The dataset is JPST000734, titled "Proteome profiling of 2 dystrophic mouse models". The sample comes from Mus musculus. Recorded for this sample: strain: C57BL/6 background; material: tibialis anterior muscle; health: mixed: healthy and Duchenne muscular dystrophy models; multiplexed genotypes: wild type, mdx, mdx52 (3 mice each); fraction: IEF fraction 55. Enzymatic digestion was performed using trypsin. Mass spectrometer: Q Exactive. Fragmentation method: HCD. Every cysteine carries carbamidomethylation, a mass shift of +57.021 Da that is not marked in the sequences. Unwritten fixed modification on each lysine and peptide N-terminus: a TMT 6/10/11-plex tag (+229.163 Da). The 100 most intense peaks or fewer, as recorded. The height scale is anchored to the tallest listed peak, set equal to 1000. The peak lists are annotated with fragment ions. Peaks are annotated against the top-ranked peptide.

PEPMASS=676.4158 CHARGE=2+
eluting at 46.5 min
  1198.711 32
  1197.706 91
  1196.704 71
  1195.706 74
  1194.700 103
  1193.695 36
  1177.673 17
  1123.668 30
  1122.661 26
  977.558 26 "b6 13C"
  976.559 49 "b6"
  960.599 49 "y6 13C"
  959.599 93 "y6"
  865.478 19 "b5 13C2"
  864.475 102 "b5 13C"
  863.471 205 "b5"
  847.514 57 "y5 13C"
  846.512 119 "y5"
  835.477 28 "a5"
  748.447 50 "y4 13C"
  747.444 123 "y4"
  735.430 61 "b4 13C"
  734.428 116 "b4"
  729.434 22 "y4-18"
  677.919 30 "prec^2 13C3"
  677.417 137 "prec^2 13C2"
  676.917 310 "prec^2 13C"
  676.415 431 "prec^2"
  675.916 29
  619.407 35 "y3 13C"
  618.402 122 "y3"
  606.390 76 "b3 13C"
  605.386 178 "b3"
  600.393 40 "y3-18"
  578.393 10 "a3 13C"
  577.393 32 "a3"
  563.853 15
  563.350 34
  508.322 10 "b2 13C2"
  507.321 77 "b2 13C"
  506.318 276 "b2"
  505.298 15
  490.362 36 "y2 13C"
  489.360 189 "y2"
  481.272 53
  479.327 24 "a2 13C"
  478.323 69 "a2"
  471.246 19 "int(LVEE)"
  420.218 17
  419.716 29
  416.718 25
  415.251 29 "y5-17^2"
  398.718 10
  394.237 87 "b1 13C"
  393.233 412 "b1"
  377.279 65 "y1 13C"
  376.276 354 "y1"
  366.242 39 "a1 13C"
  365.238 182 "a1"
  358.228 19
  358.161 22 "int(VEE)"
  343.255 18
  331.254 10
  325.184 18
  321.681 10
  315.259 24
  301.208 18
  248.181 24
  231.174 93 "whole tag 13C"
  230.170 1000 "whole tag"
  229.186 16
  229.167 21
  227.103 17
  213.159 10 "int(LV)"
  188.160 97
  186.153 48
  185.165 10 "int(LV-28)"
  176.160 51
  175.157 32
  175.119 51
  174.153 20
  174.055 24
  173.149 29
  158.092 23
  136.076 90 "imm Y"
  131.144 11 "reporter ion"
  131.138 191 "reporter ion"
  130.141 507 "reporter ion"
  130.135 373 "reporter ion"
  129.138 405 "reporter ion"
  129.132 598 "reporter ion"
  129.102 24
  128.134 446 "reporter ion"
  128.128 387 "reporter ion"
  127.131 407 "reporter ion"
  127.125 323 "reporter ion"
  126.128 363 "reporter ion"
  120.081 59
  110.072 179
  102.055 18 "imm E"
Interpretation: YLVEEIK
How sure: firm
Mods: only the fixed ones; Molecular formula: C58[13C]8H108N10[15N]2O17; Monoisotopic mass: 1350.8164 Da; Backbone bonds with an ion: 6 of 6; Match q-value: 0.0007; Protein: Cysteine sulfinic acid decarboxylase (Csad, Q9DBE0); Position in protein: 390-396; Protein's organism: Mus musculus